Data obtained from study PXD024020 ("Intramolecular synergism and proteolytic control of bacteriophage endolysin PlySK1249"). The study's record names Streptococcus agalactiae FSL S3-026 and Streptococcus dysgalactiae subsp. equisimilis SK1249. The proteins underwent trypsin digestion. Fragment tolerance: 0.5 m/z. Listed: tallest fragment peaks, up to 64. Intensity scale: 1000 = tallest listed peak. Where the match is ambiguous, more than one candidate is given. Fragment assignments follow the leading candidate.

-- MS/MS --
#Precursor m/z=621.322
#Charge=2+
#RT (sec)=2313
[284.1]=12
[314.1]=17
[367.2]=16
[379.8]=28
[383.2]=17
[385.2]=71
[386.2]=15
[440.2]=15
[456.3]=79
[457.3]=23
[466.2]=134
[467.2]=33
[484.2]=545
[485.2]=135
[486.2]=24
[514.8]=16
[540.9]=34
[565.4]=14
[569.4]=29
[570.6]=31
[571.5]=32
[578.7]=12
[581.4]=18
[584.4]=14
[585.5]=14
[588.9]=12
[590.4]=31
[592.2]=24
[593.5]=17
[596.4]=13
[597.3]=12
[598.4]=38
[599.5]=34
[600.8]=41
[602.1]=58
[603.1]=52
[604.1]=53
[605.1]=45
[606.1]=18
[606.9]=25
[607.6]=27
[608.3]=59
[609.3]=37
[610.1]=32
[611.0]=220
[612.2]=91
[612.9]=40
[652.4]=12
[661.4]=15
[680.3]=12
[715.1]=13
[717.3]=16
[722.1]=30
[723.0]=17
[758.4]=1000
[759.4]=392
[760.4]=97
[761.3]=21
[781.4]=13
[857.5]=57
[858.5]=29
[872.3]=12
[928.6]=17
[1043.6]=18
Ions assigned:
590.4: y6
758.4: y8
379.8: y8²⁺
857.5: y9
385.2: b4
484.2: b5
466.2: b5-H2O
456.3: a5
386.2: b4 13C
467.2: b5-H2O 13C
485.2: b5 13C
759.4: y8 13C
858.5: y9 13C
Shortlist:
1. TPDAVPAGTGSIR, probable, 90%
PTMs: none; Molecular formula: C52H88N16O19; Theoretical neutral mass: 1240.6412 Da; Explained intensity: 62%; Bond coverage: 3 of 12; Order taken from the database: T1-A4, P6-A7, G8-R13